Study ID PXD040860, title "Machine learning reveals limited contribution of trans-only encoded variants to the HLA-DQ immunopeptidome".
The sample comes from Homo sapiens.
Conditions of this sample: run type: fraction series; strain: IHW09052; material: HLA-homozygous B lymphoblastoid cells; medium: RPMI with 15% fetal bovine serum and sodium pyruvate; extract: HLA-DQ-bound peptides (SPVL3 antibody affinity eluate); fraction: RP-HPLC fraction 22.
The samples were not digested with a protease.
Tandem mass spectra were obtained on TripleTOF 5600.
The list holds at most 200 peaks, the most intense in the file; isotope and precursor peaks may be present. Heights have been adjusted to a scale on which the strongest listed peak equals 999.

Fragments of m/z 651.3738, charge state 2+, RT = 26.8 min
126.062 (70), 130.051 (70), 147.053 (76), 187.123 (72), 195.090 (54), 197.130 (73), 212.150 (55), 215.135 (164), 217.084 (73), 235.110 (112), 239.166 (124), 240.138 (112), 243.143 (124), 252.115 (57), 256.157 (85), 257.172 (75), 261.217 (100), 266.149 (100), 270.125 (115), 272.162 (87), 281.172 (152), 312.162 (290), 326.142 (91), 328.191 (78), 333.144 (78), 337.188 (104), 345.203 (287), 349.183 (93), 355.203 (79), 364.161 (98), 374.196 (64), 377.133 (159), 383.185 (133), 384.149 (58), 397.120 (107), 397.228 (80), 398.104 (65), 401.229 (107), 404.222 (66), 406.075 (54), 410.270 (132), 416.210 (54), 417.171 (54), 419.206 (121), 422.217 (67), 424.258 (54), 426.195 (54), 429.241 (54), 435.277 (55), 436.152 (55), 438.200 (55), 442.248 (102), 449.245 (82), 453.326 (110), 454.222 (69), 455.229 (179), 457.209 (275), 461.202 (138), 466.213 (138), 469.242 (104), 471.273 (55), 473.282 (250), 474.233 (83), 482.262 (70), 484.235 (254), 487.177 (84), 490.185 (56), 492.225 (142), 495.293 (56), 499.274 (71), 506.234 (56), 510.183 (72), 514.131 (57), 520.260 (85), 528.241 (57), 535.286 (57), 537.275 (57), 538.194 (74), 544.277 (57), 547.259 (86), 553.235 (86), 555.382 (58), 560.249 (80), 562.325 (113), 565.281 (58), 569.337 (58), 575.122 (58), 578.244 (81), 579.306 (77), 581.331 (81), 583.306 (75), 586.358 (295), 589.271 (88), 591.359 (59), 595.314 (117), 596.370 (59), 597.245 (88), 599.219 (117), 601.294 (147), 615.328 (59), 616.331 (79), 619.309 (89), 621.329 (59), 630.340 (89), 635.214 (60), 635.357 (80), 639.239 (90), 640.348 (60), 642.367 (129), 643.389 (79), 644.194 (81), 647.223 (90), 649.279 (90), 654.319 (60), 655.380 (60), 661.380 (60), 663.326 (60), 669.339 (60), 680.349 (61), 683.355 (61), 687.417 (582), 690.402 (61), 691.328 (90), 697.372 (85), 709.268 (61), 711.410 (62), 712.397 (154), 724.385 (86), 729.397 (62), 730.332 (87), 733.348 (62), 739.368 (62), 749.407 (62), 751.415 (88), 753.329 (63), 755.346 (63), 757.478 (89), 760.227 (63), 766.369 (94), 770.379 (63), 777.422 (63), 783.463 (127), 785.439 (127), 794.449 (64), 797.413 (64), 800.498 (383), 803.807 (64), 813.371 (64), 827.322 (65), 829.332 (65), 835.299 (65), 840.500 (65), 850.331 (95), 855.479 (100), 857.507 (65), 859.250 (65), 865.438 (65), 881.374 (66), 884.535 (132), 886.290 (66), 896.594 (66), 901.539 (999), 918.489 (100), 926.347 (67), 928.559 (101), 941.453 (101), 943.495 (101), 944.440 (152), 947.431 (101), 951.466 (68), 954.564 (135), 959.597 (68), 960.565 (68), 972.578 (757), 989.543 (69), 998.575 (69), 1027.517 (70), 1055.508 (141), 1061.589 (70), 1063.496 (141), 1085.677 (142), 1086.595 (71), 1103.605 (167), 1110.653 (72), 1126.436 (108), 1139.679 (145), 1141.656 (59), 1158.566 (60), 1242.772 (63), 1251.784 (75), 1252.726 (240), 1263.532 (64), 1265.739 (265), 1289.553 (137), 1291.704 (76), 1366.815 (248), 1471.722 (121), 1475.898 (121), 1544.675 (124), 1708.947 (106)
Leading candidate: ESLATLTIQGIR (99%)
PTMs: none
Chemical formula: C56H100N16O19
Intensity explained: 22%
Bonds covered: 7 of 11
Observed mass: 1300.733 Da
Assigned peaks: y4 = 473.282 | y5 = 586.358 | y6 = 687.417 | y7 = 800.498 | y8 = 901.539 | y9 = 972.578 | y10 = 1085.677 | b2 = 217.084 | b6 = 615.328 | y3-NH3 = 328.191 | y5-NH3 = 569.337 | y7-NH3 = 783.463 | y8-NH3 = 884.535 | y9-H2O = 954.564 | b4-H2O = 383.185 | b5-H2O = 484.235 | precursor-H2O²⁺ = 642.367 | int. SLA = 272.162